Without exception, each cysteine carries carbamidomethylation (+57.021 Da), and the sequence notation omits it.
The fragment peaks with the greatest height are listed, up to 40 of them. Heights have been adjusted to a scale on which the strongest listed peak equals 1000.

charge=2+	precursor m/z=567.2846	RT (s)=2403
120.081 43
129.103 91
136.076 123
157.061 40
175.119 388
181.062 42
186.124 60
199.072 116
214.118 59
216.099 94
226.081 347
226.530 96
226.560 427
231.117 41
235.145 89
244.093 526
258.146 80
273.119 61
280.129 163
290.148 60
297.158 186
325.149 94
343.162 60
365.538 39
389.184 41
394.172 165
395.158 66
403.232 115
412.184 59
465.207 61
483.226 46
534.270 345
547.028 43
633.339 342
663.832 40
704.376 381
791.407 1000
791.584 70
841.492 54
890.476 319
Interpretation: ENVSAVMIDR, probability 0.99
Modifications: none
Formula: C46H80N14O17S
Monoisotopic mass: 1132.5547 Da
Mass error: -0.0 ppm
Cleavages seen: 8 of 9
Peak assignments:
y7	791.407
b2	244.093
y1	175.119
y6	704.376
b2-H2O	226.081
y4	534.270
y5	633.339
y8	890.476
y3	403.232
a2	216.099
b3-H2O	325.149
int. VSA	258.146
y2-NH3	273.119
b3	343.162
int. NV-CO	186.124
y2	290.148
b4-H2O	412.184
int. NV	214.118
int. VM	231.117
int. SAVM	389.184

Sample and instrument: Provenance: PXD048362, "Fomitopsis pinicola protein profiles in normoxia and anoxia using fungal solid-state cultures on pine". Species of origin: Fomitopsis pinicola. Enzyme: trypsin. The instrument was Orbitrap Exploris 480.